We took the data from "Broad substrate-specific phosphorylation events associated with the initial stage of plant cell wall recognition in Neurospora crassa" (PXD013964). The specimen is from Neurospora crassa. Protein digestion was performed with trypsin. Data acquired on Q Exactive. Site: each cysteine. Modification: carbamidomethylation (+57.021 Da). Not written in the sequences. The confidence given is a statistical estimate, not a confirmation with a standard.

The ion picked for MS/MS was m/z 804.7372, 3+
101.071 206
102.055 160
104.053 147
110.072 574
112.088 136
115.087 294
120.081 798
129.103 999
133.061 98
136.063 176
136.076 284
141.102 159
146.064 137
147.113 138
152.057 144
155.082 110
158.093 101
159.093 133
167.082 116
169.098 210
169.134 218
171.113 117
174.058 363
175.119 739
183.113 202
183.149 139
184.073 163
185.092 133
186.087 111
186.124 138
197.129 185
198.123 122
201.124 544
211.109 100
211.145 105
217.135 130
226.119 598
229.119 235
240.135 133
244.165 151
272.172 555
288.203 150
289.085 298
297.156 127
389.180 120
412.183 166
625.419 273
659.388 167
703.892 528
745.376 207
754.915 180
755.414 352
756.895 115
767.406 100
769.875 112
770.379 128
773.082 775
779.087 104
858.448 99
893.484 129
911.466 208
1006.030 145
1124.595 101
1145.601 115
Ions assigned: [(175.119, "y(1)"), (288.203, "y(2)"), (659.388, "y(5)"), (1145.601, "y(9)"), (893.484, "y(15)^2"), (1006.030, "y(17)^2"), (174.058, "b(1)"), (289.085, "b(2)"), (158.093, "y(1)-NH3"), (146.064, "a(1)"), (101.071, "imm(Q)"), (102.055, "imm(E)"), (104.053, "imm(M)"), (112.088, "imm(R-NH3)")]
Rank 1: [+42.0106]-MDIPQADLDLLNEKDKNELR
Confidence in the match: 90%
Modifications: acetylation on the N-terminus; Calculated monoisotopic mass: 2411.2002 Da; Mass error: -4.3 ppm; Explained intensity: 20%; Bonds covered: 8 of 19